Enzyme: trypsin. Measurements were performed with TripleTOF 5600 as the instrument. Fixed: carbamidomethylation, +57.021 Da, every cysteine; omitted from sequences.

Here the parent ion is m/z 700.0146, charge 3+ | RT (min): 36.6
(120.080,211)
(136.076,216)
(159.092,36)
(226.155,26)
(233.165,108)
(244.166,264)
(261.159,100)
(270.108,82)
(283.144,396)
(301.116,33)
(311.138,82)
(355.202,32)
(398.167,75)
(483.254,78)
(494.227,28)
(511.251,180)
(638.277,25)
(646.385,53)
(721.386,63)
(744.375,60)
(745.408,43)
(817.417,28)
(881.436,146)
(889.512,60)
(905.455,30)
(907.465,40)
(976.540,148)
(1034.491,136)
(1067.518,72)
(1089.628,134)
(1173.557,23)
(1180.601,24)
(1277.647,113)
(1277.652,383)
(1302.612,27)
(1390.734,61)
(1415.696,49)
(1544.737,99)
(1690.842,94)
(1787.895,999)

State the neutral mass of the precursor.
A neutral mass of 2097.022 Da follows from (m/z − 1.00728) × 3.

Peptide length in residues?
Residue count: 17.

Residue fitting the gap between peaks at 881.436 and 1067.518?
Observed difference: 186.082. Matching residue: tryptophan (W). Residue mass: 186.079.

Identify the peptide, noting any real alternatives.
FYPGDQLPLWHEELEPK (secure)

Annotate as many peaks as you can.
F immonium	120.080
Y immonium	136.076
W immonium	159.092
y2-H2O	226.155
y2	244.166
internal PGD	270.108
a2	283.144
internal GDQ	301.116
b2	311.138
y3-H2O	355.202
internal PGDQ	398.167
internal PGDQL	511.251
y6	744.375
y13^2	817.417
y7	881.436
y8	1067.518
y9	1180.601
y10	1277.652
y11	1390.734
y14	1690.842
y15	1787.895